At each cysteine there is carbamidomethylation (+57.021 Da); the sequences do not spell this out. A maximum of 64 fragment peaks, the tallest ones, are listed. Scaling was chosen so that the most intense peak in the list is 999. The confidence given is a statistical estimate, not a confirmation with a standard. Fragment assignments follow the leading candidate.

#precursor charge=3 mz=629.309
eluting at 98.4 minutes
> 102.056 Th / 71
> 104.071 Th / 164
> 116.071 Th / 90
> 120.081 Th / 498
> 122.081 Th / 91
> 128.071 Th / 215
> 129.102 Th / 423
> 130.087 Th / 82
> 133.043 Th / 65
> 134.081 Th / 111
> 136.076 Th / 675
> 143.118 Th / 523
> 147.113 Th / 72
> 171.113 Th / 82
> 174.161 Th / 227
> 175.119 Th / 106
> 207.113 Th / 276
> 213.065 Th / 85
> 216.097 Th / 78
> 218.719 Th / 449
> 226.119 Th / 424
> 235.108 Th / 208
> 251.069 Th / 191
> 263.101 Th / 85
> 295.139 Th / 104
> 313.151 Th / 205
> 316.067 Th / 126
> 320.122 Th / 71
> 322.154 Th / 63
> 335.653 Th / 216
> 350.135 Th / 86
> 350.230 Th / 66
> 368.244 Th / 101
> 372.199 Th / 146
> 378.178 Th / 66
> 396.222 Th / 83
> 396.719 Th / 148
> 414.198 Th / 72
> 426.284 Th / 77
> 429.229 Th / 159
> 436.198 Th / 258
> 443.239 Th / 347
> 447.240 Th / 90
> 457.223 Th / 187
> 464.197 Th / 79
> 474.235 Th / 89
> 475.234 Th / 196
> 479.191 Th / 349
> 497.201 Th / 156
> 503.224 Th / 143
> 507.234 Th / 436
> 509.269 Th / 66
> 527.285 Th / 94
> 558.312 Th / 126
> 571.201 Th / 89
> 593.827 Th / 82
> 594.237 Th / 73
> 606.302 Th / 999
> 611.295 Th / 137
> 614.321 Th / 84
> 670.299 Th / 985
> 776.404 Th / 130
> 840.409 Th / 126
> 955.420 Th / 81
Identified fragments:
175.119	y1
322.154	y2
436.198	y3
507.234	y4
670.299	y5
335.653	y5++
840.409	y7
171.113	b2
396.222	b4
372.199	y3-CH4SO
443.239	y4-CH4SO
606.302	y5-CH4SO
776.404	y7-CH4SO
143.118	a2
295.139	int. PQS-H2O
313.151	int. PQS
320.122	int. FDG
350.135	int. SFD
414.198	int. PQST
527.285	int. PQSTI
120.081	imm. F
136.076	imm. Y
Best candidate: GLPQSTISFDGIYANM[+15.9949]R - 99%
Mods: oxidation on M16 | Elemental formula: C82H128N22O27S | Explained intensity: 51% | Bond coverage: 8 of 16 | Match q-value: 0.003 | Taxon: Homo sapiens

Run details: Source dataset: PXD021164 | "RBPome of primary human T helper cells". The analysed material came from Homo sapiens. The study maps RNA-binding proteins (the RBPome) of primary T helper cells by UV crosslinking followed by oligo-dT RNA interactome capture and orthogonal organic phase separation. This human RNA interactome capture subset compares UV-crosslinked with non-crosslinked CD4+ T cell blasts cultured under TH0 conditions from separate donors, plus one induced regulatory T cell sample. The sample: material: induced regulatory CD4+ T cells; treatment: UV crosslinking; extract: oligo-dT RNA interactome capture eluate, RNase treated. Proteolysis: trypsin. Setup: Q Exactive HF, HCD.